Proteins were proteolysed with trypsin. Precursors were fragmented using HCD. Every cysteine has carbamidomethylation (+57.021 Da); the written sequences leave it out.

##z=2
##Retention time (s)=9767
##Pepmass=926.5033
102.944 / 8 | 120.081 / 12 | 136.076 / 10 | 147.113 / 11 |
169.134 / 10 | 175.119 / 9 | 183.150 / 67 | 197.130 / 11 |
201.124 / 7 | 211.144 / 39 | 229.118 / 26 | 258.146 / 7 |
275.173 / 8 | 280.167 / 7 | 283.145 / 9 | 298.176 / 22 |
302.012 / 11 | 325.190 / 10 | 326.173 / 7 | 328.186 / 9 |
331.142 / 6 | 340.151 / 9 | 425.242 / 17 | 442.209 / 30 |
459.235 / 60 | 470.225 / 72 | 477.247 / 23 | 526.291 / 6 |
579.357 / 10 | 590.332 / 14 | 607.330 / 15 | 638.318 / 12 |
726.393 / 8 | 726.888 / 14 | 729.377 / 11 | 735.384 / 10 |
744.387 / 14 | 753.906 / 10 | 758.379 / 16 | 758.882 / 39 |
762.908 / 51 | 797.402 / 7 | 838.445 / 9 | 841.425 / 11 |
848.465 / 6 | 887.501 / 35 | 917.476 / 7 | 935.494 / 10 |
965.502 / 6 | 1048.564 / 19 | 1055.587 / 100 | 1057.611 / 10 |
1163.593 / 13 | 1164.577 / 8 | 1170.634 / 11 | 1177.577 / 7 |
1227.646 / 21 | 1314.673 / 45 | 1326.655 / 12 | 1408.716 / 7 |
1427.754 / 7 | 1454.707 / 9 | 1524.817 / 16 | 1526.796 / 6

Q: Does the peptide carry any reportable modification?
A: Yes. Modification(s): oxidation on W15.

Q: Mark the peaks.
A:
y1+	147.11
a2+	201.12
b2+	229.12
y2-NH3+	258.15
y2+	275.17
int(PIS-H2O)	280.17
int(PIS)	298.18
b3+	328.19
b4+	425.24
y3-H2O+	459.24
int(PISGD)	470.23
y3+	477.25
y4+	590.33
y14-H2O++	753.91
y14++	762.91
b8+	797.40
y7+	887.50
b10+	965.50
y9+	1055.59
b12+	1163.59
y10+	1170.63
y11+	1227.65
y12+	1314.67
y13+	1427.75
y14+	1524.82

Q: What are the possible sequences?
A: LDVPISGDPAPTVIW[+15.9949]QK
Probability correct: 0.90

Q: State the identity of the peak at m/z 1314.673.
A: The peak at m/z 1314.673 comes from y12+, that is, the last 12 residues (SGDPAPTVIWQK), charge 1+.